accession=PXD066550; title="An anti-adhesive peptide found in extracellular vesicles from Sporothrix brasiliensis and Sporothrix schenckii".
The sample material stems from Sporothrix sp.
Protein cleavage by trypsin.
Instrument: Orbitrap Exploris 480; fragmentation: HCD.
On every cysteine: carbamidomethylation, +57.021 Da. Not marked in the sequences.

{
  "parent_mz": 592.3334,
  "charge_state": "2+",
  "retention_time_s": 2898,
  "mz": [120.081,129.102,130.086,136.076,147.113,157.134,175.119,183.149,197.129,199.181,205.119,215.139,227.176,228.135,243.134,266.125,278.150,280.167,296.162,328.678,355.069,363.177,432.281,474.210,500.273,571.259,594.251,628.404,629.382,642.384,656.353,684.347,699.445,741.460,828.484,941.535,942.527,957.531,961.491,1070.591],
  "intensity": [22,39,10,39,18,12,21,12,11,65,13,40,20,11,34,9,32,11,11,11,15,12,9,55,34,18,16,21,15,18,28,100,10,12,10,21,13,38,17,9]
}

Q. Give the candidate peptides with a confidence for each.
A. IEAEVGPVLEK
ID confidence: 99%

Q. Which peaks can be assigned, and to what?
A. y1-H2O = 129.102, y1-NH3 = 130.086, y1 = 147.113, a2 = 215.139, b2 = 243.134, b3-H2O = 296.162, y6 = 642.384, y7 = 741.460, y9 = 941.535, y10 = 1070.591